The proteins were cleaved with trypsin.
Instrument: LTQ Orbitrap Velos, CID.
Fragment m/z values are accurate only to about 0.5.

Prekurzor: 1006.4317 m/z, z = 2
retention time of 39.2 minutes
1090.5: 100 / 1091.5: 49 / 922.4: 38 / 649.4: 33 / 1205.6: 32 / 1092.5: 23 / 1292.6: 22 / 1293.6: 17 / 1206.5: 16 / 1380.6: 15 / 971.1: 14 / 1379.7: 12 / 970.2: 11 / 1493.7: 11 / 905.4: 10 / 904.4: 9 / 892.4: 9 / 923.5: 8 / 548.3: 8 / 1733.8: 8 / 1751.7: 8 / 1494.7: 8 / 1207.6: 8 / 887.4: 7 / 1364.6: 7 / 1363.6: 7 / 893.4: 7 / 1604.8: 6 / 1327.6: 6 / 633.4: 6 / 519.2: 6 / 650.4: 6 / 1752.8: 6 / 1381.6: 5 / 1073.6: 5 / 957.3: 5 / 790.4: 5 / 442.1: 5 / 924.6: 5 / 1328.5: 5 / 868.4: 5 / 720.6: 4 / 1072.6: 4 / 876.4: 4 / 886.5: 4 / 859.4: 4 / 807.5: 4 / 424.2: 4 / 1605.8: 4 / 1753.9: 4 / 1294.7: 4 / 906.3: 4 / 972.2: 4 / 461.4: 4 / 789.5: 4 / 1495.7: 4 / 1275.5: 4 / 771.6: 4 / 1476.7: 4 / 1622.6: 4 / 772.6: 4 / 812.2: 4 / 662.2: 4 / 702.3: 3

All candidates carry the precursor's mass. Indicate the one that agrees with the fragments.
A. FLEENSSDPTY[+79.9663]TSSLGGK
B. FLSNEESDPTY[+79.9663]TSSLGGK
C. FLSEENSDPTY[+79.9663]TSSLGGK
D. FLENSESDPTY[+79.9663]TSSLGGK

A
Totals of matched b and y ions: 19 for A, 13 for B, 13 for C and 15 for D.

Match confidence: very high, 99%
Peak annotations: 1090.5 [y(10)]; 1091.5 [y(10) M+1]; 922.4 [b(8)]; 649.4 [y(7)]; 1205.6 [y(11)]; 1292.6 [y(12)]; 1293.6 [y(12) M+1]; 1206.5 [y(11) M+1]; 1379.7 [y(13)]; 1493.7 [y(14)]; 905.4 [b(8)-17]; 904.4 [b(8)-18]; 892.4 [y(8)]; 923.5 [b(8) M+1]; 548.3 [y(6)]; 1733.8 [b(15)-18 or y(16)-18]; 1751.7 [y(16) or b(15)]; 1494.7 [y(14) M+1]; 1364.6 [b(11) M+1]; 1363.6 [b(11)]; 1604.8 [y(15)-18]; 633.4 [b(5)]; 519.2 [b(4)]; 650.4 [y(7) M+1]; 1073.6 [y(10)-17]; 790.4 [b(7)-17]; 1072.6 [y(10)-18]; 876.4 [y(16)^2]; 807.5 [b(7)]; 906.3 [b(8)-17 M+1]; 461.4 [y(5)]; 789.5 [b(7)-18]; 1275.5 [y(12)-17]; 1476.7 [y(14)-17]; 1622.6 [y(15)]; 702.3 [b(6)-18]